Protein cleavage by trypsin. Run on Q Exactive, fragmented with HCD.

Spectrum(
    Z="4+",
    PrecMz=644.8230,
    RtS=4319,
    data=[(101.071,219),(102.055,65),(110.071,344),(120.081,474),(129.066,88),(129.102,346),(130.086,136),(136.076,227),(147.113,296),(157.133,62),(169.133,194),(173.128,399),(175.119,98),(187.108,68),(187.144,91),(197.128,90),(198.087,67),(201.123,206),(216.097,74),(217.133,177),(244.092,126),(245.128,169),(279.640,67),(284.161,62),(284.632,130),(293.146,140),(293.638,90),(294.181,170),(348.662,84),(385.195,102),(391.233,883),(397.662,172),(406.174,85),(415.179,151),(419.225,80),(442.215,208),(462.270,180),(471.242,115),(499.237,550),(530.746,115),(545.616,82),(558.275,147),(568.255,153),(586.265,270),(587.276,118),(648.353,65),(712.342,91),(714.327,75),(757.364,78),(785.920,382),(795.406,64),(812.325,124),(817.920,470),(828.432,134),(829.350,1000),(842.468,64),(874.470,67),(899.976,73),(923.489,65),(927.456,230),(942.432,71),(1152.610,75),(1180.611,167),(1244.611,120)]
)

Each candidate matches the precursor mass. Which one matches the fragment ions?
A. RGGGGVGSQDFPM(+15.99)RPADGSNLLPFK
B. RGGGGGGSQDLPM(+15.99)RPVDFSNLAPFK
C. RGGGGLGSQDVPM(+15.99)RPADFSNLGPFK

RGGGGGGSQDLPM(+15.99)RPVDFSNLAPFK, option B. b and y ion matches: 5 for A, 17 for B and 4 for C.

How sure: high, 99%
Fragment ions:
101.071 → imm Q
120.081 → imm F
129.102 → y1-H2O
130.086 → y1-NH3
147.113 → y1
169.133 → internal PV-CO
197.128 → internal PV
198.087 → internal SQ-H2O
216.097 → internal SQ
217.133 → internal PF-CO
244.092 → internal QD
245.128 → internal PF
284.632 → b8-H2O^2
293.638 → b8^2
294.181 → y2
348.662 → b9-H2O^2
385.195 → b5
391.233 → y3
406.174 → b10-H2O^2
415.179 → b10^2
442.215 → b6
462.270 → y4
471.242 → a7
499.237 → b7
545.616 → y14^3
558.275 → a8
568.255 → b8-H2O
586.265 → b8
712.342 → internal PM(+15.99)RPVD
714.327 → b9
785.920 → y14-CH4SO^2
812.325 → b10-NH3
817.920 → y14^2
829.350 → b10
842.468 → y15-CH4SO^2
874.470 → y15^2
923.489 → y8
942.432 → b11